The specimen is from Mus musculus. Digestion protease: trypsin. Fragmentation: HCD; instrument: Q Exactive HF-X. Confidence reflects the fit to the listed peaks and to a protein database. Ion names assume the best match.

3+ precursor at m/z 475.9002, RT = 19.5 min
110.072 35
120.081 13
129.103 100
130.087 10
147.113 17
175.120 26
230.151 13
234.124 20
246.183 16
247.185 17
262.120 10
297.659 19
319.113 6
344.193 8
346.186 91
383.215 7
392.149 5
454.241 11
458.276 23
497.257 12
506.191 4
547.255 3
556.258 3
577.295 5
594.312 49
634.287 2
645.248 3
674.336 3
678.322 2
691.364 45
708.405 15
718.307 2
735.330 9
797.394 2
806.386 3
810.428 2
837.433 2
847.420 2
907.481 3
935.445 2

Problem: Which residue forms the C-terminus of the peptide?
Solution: Residue: arginine (R).

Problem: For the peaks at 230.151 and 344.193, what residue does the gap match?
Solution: Taking the difference yields 114.042, in agreement with asparagine (N), residue mass 114.043.

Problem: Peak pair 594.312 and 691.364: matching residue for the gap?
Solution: The gap comes to 97.052. The residue that fits is proline (P), residue mass 97.053.

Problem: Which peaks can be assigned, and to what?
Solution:
110.072 → imm(H)
120.081 → imm(F)
175.120 → y1
230.151 → b2
234.124 → int(NF-CO)
262.120 → int(NF)
297.659 → y5²⁺
344.193 → b3
346.186 → y6²⁺
383.215 → y3
392.149 → int(FED)
497.257 → y4
506.191 → int(NFED)
594.312 → y5
674.336 → y6-NH3
691.364 → y6
718.307 → b6-NH3
735.330 → b6
806.386 → y7
935.445 → y8

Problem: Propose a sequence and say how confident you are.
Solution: TKNFEDPPNHAR, 99%